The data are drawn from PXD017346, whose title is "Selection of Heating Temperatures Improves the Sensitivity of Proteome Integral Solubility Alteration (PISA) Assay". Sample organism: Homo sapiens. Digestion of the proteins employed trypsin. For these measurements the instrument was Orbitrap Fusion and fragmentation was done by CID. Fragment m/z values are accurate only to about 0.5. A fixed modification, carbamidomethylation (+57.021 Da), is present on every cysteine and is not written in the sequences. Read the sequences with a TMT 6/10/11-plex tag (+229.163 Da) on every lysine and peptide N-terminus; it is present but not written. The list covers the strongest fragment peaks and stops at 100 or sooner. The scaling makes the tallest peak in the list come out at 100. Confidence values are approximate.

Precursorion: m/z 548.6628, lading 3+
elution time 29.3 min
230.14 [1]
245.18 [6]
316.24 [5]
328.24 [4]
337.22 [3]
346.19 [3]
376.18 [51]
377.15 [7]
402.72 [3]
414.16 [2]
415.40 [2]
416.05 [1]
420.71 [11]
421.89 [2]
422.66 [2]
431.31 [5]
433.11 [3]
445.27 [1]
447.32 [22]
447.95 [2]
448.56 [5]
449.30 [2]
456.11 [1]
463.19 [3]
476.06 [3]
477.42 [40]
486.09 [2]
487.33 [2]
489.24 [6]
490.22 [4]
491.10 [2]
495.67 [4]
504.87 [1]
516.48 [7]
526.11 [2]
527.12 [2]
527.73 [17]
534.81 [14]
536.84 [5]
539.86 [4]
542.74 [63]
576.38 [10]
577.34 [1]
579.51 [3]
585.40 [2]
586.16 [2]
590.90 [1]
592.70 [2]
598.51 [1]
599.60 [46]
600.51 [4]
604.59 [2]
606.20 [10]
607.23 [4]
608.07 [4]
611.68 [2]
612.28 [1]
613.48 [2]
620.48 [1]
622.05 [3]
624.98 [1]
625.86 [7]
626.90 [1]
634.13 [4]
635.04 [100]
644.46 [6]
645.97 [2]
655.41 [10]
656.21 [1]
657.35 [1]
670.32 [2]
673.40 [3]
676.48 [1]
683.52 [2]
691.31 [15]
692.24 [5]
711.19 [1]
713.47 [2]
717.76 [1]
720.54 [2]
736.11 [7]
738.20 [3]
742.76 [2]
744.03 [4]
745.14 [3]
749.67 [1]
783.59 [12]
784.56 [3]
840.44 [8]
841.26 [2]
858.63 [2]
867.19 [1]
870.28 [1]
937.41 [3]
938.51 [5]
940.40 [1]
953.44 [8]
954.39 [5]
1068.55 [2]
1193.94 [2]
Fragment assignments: y1 (376.18) | y1 13C (377.15) | y5(2+) (402.72) | b6(2+) (420.71) | y6(2+) (431.31) | y2 (447.32) | b7(2+) (477.42) | b8(2+) (534.81) | prec-18(3+) (542.74) | y3 (576.38) | y3 13C (577.34) | b9(2+) (599.60) | b10(2+) (635.04) | b4 (655.41) | y4-18 (673.40) | y4 (691.31) | y4 13C (692.24) | b5 (783.59) | b5 13C (784.56) | b6 (840.44) | b6 13C (841.26) | b7 (953.44) | b7 13C (954.39)
Leading candidate: AQLLQGLDEAK
Chance of being right: 0.99
Formula: C67[13C]8H128N16[15N]2O22
Bond coverage: 7 of 10
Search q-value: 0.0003
Source protein: Centromere protein F (CENPF, P49454)
Position in protein: 2483-2493
Taxon: Homo sapiens